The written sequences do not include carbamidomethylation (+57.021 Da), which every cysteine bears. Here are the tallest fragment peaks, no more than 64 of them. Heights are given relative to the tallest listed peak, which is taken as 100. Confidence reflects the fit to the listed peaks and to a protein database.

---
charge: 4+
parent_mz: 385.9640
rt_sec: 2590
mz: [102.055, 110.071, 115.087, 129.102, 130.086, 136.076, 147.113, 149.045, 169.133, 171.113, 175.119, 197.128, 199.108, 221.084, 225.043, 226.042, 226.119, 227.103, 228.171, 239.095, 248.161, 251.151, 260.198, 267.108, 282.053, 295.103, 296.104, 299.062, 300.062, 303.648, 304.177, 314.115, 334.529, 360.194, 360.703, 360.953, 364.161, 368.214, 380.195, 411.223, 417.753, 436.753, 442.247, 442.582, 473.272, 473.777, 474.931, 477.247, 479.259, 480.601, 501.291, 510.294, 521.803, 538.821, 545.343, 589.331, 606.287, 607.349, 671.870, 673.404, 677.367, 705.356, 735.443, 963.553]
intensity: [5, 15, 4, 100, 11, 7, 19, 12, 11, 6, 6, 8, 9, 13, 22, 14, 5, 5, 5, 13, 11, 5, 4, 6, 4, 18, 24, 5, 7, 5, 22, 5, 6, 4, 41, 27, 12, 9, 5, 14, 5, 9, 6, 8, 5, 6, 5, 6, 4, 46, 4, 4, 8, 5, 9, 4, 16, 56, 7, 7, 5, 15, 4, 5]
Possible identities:
1) TPEHIEVKPVYTK | secure, 99%
Precursor error: -1.8 ppm
Bond coverage: 11 of 12
Stretches of unproven order: E3-H4
Labelled peaks: y1 = 147.113, y2 = 248.161, y3 = 411.223, y4 = 510.294, y5 = 607.349, y5 2+ = 304.177, y6 = 735.443, y7 2+ = 417.753, y8 = 963.553, y9 2+ = 538.821, y11 2+ = 671.870, y12 3+ = 480.601, y12 4+ = 360.703, b2 = 199.108, y1-H2O = 129.102, y1-NH3 = 130.086, y5-H2O = 589.331, y8-H2O 2+ = 473.272, a2 = 171.113, int PVY = 360.194, int PEH = 364.161, int EHI = 380.195, int PEHI = 477.247, int HIEV = 479.259, int PEHIE = 606.287, int PEHIEV = 705.356, Imm-E = 102.055, Imm-H = 110.071, Imm-Y = 136.076, y12 4+ isotope = 360.953, y8-H2O 2+ isotope = 473.777

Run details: Digestion enzyme: trypsin. Instrument used: Orbitrap Exploris 480. Fragmentation used: HCD.